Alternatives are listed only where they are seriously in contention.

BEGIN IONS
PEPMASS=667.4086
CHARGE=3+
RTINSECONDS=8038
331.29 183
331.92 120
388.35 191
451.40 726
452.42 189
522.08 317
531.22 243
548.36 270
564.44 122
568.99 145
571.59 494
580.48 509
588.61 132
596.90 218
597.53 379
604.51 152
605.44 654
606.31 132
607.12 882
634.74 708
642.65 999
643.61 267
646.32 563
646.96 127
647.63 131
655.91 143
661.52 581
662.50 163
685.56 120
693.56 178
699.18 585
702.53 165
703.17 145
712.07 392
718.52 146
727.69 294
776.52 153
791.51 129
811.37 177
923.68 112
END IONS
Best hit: (+304.21)-LFILGTEGGFPLK(+304.21)
Posterior probability: 90%
Alternatives: -
Modified residues: a TMTpro tag on the N-terminus and a TMTpro tag on K13
Elemental formula: C84[13C]14H156N16[15N]4O23
Monoisotopic mass: 1999.2003 Da
Mass error: +1.8 ppm
Matched intensity: 17%
Cleavages seen: 5 of 12
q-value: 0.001
Protein match: Cytoplasmic dynein 2 intermediate chain 2 (DYNC2I2, Q96EX3)
Protein positions: 349-361
Protein's organism: Homo sapiens
Measured neutral mass: 1999.204 Da
Assigned peaks: y1 at 451.40 | y2 at 564.44 | y3²⁺ at 331.29 | y9²⁺ at 605.44 | y11²⁺ at 718.52 | b4 at 791.51 | y1 M+1 at 452.42

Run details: Organism(s): Homo sapiens. Sample details: strain: HEK293T; material: cultured cells; extract: AHA-labelled newly synthesized proteins, streptavidin enrichment. The proteins underwent trypsin digestion. The instrument was Orbitrap Fusion Lumos, and the fragmentation method was CID. Fragment m/z values are accurate only to about 0.5.